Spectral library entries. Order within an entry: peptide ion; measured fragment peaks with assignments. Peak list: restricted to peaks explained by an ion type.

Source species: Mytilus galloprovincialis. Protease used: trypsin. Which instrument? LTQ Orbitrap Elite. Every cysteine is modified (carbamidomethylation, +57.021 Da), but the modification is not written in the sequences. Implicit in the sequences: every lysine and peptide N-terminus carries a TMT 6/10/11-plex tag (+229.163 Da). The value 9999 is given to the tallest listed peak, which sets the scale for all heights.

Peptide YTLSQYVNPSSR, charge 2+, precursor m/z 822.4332
175.118 1490 (y1)
230.170 7501 (tag ion)
365.237 1428 (a1)
393.232 2856 (b1)
429.205 2099 (y4-NH3)
446.233 1871 (y4)
494.279 2838 (b2)
543.251 1684 (y5-NH3)
560.276 1554 (y5)
607.362 3452 (b3)
950.465 2840 (y8)
985.513 4554 (b6)
1150.573 2889 (y10)
1251.628 9999 (y11)
ID confidence: 99%

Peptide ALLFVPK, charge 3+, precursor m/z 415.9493
230.171 4316 (tag ion)
301.208 7968 (b1)
414.292 5659 (b2)
473.328 7875 (y2)
499.379 3408 (a3)
527.376 9999 (b3)
ID confidence: 85%

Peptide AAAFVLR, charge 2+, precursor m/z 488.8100
112.086 312 (R-NH3 immonium)
120.080 2027 (F immonium)
158.092 644 (y1-NH3)
175.118 4184 (y1)
230.170 2062 (tag ion)
271.176 1525 (y2-NH3)
273.211 310 (a1)
288.203 427 (y2)
290.149 569 (internal AAF)
301.206 900 (b1)
370.243 431 (y3-NH3)
372.243 940 (b2)
389.218 389 (internal AAFV)
443.280 5405 (b3)
534.339 312 (y4)
562.353 1979 (a4)
590.349 9999 (b4)
605.377 898 (y5)
661.421 650 (a5)
676.410 937 (y6)
689.417 2866 (b5)
ID confidence: 98%

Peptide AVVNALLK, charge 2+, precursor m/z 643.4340
230.170 9999 (tag ion)
273.213 889 (a1)
301.208 2670 (b1)
372.281 1240 (a2)
376.276 2308 (y1)
400.276 3401 (b2)
489.361 1093 (y2)
613.388 1837 (b4)
684.426 2832 (b5)
787.522 1641 (y5)
797.507 1728 (b6)
886.594 905 (y6)
ID confidence: 99%